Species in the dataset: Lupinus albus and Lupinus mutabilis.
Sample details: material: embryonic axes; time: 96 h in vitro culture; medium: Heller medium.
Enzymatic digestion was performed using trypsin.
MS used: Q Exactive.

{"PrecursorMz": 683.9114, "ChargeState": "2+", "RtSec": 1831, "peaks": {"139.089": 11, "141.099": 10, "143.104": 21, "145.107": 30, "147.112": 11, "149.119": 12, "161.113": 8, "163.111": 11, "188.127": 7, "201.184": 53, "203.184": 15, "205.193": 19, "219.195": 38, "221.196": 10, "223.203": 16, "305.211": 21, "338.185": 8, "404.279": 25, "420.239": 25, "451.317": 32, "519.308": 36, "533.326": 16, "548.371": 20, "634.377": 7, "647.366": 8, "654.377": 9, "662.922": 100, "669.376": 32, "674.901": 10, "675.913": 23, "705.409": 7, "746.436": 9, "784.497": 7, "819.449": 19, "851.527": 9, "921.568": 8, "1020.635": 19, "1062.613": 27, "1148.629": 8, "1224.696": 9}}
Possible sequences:
1. (itraq8)-DLTANPK(itraq8) | 99%
Mods: an iTRAQ 8-plex tag on the N-terminus and an iTRAQ 8-plex tag on K7 | Formula: C46[13C]14H103N15[15N]2O18 | Calculated monoisotopic mass: 1365.8077 Da | Mass error: +0.4 ppm | Matched intensity: 21% | Measured neutral mass: 1365.808 Da | Order not fixed by the main ion series: none
Peak annotations:
| m/z | ion |
|---|---|
| 305.21 | cleaved tag |
| 420.24 | b1 |
| 451.32 | y1 |
| 533.33 | b2 |
| 548.37 | y2 |
| 634.38 | b3 |
| 674.90 | prec-H2O 2+ |
| 705.41 | b4 |
| 819.45 | b5 |